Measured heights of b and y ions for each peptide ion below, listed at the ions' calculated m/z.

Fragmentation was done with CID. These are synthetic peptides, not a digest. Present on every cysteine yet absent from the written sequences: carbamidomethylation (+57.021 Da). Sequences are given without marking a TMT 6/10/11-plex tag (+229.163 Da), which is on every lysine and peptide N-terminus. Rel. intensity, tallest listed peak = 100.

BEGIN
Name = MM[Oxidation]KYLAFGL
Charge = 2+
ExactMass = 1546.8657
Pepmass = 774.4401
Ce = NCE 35
336.192[1] [y_3]  361.211[3] [b_1]
508.246[2] [b_2]  514.787[8] [b_4^2]
571.329[26] [b_5^2]  594.338[1] [y_8^2]
606.848[100] [b_6^2]  680.382[96] [b_7^2]
683.376[1] [y_6]  708.893[55] [b_8^2]
865.504[2] [b_3]  1028.567[2] [b_4]
1040.634[4] [y_7]  1141.651[4] [b_5]
1187.670[2] [y_8]  1212.688[3] [b_6]
END

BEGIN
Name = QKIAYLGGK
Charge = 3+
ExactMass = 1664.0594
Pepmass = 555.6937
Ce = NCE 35
302.205[1] [y_4^2]  358.229[25] [b_1]
376.276[19] [y_1]  414.789[52] [b_3^2]
419.255[1] [y_6^2]  433.297[14] [y_2]
450.308[100] [b_4^2]  475.797[2] [y_7^2]
490.319[81] [y_3]  531.839[90] [b_5^2]
588.381[86] [b_6^2]  603.403[47] [y_4]
616.892[26] [b_7^2]  645.403[9] [b_8^2]
654.426[33] [y_8^2]  715.487[2] [b_2]
766.466[31] [y_5]  828.571[2] [b_3]
837.503[16] [y_6]  899.608[3] [b_4]
950.587[4] [y_7]  1062.671[3] [b_5]
1175.755[1] [b_6]
END

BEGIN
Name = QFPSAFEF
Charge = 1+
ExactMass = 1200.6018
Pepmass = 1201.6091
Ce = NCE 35
358.229[34] [b_1]  505.297[100] [b_2]
602.350[4] [b_3]  689.382[25] [b_4]
697.319[15] [y_6]  760.419[49] [b_5]
844.388[20] [y_7]  907.488[39] [b_6]
1036.530[47] [b_7]
END

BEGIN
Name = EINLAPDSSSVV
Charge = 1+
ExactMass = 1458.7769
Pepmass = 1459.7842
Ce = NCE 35
472.297[6] [b_2]  586.340[29] [b_3]
690.330[6] [y_7]  699.424[41] [b_4]
761.368[2] [y_8]  770.461[100] [b_5]
867.514[1] [b_6]  982.541[51] [b_7]
988.495[1] [y_10]  1069.573[8] [b_8]
1156.605[11] [b_9]  1243.637[17] [b_10]
1342.705[40] [b_11]
END